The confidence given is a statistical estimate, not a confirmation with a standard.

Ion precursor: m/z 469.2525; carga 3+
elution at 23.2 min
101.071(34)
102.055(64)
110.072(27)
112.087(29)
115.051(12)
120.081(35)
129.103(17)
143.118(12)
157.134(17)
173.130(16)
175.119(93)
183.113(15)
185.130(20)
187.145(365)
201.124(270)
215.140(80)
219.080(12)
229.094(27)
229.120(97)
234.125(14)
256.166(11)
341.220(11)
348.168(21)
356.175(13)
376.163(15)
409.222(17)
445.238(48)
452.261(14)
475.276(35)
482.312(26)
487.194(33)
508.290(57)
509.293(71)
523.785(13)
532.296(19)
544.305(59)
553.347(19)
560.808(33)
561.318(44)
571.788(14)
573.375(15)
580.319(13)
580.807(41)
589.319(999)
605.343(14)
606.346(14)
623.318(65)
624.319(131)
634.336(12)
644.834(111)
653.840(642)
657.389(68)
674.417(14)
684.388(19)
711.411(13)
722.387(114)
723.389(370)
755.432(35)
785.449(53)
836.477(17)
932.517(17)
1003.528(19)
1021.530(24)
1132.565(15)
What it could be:
  VEGGNFQLVMRR - 0.99
Theoretical neutral mass: 1404.7296 Da | Precursor error: +4.3 ppm | Cleavages seen: 7 of 11 | Protein match: UPF0251 protein SAMN02745219_01049 (SAMN02745219_01049, A0A1M6DY21) | Protein positions: 89-100 | Neutral mass: 1404.736 Da
Explained peaks:
101.071(34) <immonium Q>
102.055(64) <immonium E>
110.072(27) <unknown>
112.087(29) <immonium R-NH3>
115.051(12) <internal-GG>
120.081(35) <immonium F>
129.103(17) <unknown>
143.118(12) <unknown>
157.134(17) <unknown>
173.130(16) <unknown>
175.119(93) <y1>
183.113(15) <unknown>
185.130(20) <unknown>
187.145(365) <unknown>
201.124(270) <a2>
215.140(80) <unknown>
219.080(12) <unknown>
229.094(27) <internal-GGN>
229.120(97) <b2>
234.125(14) <unknown>
256.166(11) <unknown>
341.220(11) <internal-QLV>
348.168(21) <unknown>
356.175(13) <unknown>
376.163(15) <internal-GGNF>
409.222(17) <unknown>
445.238(48) <y3-NH3>
452.261(14) <unknown>
475.276(35) <y7^2>
482.312(26) <unknown>
487.194(33) <unknown>
508.290(57) <unknown>
509.293(71) <unknown>
523.785(13) <y8-NH3^2>
532.296(19) <y8^2>
544.305(59) <y4-NH3>
553.347(19) <unknown>
560.808(33) <y9^2>
561.318(44) <unknown>
571.788(14) <unknown>
573.375(15) <unknown>
580.319(13) <unknown>
580.807(41) <y10-NH3^2>
589.319(999) <y10^2>
605.343(14) <unknown>
606.346(14) <unknown>
623.318(65) <unknown>
624.319(131) <unknown>
634.336(12) <unknown>
644.834(111) <y11-H2O^2>
653.840(642) <y11^2>
657.389(68) <y5-NH3>
674.417(14) <y5>
684.388(19) <unknown>
711.411(13) <unknown>
722.387(114) <unknown>
723.389(370) <unknown>
755.432(35) <unknown>
785.449(53) <y6-NH3>
836.477(17) <unknown>
932.517(17) <y7-NH3>
1003.528(19) <unknown>
1021.530(24) <unknown>
1132.565(15) <unknown>

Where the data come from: Taxon: Desulfofundulus sp. TPOSR. The proteins underwent trypsin digestion. Instrument used: Orbitrap Exploris 480. Fragmentation used: HCD.